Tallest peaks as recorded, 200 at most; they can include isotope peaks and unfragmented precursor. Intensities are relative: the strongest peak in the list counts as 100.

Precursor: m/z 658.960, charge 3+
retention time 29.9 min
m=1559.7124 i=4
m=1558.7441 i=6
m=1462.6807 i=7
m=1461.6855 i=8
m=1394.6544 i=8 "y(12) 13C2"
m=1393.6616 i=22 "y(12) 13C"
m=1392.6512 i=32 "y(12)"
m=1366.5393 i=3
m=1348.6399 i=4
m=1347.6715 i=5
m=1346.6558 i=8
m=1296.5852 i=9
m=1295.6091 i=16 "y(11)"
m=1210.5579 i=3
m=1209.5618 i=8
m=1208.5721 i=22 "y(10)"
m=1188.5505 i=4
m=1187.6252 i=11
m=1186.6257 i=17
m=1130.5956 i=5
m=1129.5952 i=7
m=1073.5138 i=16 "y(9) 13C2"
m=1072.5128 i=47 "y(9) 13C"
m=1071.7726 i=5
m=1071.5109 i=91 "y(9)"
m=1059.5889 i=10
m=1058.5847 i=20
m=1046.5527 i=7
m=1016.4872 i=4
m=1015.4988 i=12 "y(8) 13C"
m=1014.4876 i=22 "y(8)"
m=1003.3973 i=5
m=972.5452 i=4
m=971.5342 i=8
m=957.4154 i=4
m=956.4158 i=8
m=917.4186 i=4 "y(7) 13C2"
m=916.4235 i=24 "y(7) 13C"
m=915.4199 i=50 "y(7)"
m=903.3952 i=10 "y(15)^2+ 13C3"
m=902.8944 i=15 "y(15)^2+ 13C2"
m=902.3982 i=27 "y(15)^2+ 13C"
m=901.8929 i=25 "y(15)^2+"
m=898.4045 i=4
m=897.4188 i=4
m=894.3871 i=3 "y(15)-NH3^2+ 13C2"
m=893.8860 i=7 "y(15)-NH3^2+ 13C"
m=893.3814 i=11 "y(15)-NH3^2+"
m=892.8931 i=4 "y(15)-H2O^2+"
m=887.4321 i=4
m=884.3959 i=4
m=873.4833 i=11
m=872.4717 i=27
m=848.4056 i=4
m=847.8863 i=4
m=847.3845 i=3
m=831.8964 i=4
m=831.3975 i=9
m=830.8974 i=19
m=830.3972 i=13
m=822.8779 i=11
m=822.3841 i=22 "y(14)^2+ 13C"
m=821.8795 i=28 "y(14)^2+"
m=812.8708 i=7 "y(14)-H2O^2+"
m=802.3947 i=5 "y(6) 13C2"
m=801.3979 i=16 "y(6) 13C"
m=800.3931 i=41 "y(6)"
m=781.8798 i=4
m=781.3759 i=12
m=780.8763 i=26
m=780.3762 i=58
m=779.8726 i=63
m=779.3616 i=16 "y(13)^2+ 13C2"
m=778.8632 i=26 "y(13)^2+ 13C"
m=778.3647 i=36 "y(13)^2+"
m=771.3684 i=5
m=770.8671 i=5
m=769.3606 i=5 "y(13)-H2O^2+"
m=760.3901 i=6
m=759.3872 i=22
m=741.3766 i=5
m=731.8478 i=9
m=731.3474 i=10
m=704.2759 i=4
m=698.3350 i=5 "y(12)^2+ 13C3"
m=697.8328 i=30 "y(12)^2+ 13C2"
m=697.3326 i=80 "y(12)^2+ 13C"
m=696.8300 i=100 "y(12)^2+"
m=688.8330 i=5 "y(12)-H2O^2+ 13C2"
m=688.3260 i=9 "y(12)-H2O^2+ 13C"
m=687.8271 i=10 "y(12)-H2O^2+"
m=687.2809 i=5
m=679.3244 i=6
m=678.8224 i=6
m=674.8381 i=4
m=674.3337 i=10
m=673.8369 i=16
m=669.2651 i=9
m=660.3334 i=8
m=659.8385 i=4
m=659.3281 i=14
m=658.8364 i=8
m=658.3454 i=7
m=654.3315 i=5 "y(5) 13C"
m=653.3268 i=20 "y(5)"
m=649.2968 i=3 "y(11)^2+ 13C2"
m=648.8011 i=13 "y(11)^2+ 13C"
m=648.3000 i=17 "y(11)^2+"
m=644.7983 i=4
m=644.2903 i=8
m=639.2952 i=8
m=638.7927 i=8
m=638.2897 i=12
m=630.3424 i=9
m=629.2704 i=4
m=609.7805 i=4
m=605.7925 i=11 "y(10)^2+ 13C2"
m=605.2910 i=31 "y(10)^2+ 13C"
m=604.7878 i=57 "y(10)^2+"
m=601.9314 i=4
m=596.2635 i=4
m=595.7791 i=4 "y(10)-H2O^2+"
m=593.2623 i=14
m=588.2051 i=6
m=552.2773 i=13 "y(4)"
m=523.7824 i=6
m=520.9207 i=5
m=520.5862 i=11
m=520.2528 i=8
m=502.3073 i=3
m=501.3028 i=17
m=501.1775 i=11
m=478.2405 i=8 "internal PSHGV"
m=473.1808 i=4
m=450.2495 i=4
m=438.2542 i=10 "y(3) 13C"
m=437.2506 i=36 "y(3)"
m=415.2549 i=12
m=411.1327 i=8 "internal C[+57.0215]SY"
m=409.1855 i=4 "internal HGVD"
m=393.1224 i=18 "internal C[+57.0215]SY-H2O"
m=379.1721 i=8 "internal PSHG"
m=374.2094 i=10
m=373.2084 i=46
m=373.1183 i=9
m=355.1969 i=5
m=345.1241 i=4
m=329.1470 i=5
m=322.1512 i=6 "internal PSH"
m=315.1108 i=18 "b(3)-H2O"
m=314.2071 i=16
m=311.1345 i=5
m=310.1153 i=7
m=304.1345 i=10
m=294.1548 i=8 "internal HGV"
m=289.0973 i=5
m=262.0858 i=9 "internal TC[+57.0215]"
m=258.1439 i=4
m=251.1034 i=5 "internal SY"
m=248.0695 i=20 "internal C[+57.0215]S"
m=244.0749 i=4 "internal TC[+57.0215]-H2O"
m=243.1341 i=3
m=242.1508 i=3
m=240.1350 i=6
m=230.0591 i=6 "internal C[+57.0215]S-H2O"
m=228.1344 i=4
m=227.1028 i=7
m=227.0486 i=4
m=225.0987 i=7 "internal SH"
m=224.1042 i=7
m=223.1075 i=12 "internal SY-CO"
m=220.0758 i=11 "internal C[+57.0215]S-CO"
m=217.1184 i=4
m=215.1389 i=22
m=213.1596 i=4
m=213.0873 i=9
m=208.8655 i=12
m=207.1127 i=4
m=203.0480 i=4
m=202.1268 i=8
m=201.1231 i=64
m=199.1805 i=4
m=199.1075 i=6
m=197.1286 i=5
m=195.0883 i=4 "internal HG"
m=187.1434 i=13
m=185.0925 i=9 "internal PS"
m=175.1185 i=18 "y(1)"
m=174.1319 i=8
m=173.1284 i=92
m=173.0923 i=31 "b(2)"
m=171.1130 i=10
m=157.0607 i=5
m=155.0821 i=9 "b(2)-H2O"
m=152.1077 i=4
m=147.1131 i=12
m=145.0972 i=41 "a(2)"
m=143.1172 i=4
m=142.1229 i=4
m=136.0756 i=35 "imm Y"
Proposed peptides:
1) ATC[+57.0215]SYPSHGVDFTDYVR, confident, 99%
PTMs: carbamidomethylation on C3; Molecular formula: C86H123N23O29S; Intensity explained: 53%; Bonds covered: 14 of 16; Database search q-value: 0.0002; Protein: Fibrinogen C-terminal domain-containing protein (pdam_00023543, A0A3M6TLC3); Observed mass: 1973.858 Da; Residues whose order the peaks leave open: A1-T2, Y15-V16
Another precursor seems to contribute: SLLTPDC[+57.0215]GASVLEEKPEK/3 at m/z 658.34, with 147.1131 [y(1)]; 201.1231 [b(2)]; 314.2071 [b(3)]; 373.2084 [y(3)]; 415.2549 [b(4)]; 501.3028 [y(4)]; 630.3424 [y(5)]; 759.3872 [y(6)]; 872.4717 [y(7)]; 971.5342 [y(8)]; 1186.6257 [y(11)]; 1346.6558 [y(12)]; 1461.6855 [y(13)]; 1558.7441 [y(14)]

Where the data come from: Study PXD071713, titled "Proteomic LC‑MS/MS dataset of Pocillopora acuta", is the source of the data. Source organism: Pocillopora acuta. Conditions of this sample: material: whole larvae (pool of 10); time: stage 4 settler. Digestion of the proteins employed trypsin. The mass spectrometer used was Q Exactive HF, with HCD as the fragmentation method.